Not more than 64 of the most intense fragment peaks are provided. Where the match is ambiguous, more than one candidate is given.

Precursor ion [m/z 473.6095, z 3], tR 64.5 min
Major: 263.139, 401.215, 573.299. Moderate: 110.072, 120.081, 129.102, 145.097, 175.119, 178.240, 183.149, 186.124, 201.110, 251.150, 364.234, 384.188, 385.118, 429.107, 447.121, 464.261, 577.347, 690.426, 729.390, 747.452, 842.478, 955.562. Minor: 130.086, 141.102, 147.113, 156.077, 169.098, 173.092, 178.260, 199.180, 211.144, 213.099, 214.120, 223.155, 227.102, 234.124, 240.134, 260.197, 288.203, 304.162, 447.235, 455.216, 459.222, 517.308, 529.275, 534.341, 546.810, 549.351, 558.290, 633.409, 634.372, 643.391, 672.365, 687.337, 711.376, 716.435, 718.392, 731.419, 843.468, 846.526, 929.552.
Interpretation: NVLHLLGVTAPER (almost certain)
Modifications: none
Molecular formula: C63H107N19O18
Matched intensity: 65%
Backbone bonds with an ion: 10 of 12
Residues whose order the peaks leave open: N1-V2, T9-A10
Ions assigned:
Imm-H	110.072
int. AP-CO	141.102
int. TA-CO	145.097
int. AP	169.098
int. TA	173.092
y1+	175.119
a2+	186.124
y3++	201.110
b2+	214.120
int. LH-CO	223.155
int. PE	227.102
int. LH	251.150
y2+	304.162
int. LHL	364.234
y3-NH3+	384.188
y3+	401.215
b4-NH3+	447.235
b4+	464.261
y10++	546.810
a5+	549.351
y5+	573.299
b5+	577.347
y6+	672.365
b6+	690.426
y7-H2O+	711.376
y7+	729.390
b7+	747.452
y8+	842.478
b8+	846.526
b9-H2O+	929.552
y9+	955.562

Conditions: The biological material was derived from Moorella thermoacetica ATCC 39073. The sample: strain: ATCC 39073. Enzyme: trypsin. Spectra from Orbitrap Fusion Lumos, fragmentation method HCD.